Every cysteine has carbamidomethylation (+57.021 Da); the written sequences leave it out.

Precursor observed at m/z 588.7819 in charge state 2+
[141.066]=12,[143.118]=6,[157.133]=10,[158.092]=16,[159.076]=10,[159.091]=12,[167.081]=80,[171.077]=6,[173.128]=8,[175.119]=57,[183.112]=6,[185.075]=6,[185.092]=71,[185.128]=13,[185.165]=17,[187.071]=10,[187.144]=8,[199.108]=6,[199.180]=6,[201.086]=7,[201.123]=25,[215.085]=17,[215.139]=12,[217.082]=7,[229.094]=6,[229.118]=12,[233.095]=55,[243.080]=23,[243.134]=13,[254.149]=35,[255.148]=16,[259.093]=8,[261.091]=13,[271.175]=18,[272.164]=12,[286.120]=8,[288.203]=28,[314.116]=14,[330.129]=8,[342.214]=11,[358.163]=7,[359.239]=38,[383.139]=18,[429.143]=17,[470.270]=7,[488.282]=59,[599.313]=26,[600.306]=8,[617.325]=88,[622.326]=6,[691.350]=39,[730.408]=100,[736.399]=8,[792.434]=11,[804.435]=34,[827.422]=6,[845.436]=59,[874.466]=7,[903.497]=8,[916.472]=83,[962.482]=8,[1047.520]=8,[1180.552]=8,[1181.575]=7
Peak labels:
175.119	y(1) +R
288.203	y(2) +L
359.239	y(3) +A
488.282	y(4) +E
617.325	y(5) +E
730.408	y(6) +L
845.436	y(7) +D
916.472	y(8) +A
1047.520	y(9) +M
261.091	b(2) +EM
158.092	y(1)-17
271.175	y(2)-17
342.214	y(3)-17
470.270	y(4)-18
599.313	y(5)-18
827.422	y(7)-18
243.080	b(2)-18
314.116	b(3)-18
429.143	b(4)-18
233.095	a(2)
157.133	int. AL-28
159.076	int. AD-28
185.128	int. AL
187.071	int. AD
201.086	int. EA
201.123	int. DL-28
215.139	int. LE-28
229.118	int. DL
243.134	int. LE
259.093	int. EE
330.129	int. EEA
358.163	int. DLE
Best match: EMADLEEALR (0.99)
Formula: C48H81N13O19S; Calculated mass: 1175.5492 Da; Matched intensity: 63%; Bonds covered: 9 of 9; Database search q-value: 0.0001; Protein: Endocytosis protein end4 (MMYC01_200833, A0A175WHP1); Position in protein: 559-568; Organism: Madurella mycetomatis

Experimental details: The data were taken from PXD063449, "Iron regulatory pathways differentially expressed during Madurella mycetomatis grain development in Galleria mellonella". Source species: Madurella mycetomatis. Sample details: strain: MM55; material: mycelia; treatment: iron limitation; time: 7 days; medium: iron-deplete yeast nitrogen base with glucose and glutamine, pH 6.5; extract: SDS lysate, FASP tryptic digest. Proteins were subjected to digestion with trypsin. Which instrument and fragmentation? Q Exactive and HCD.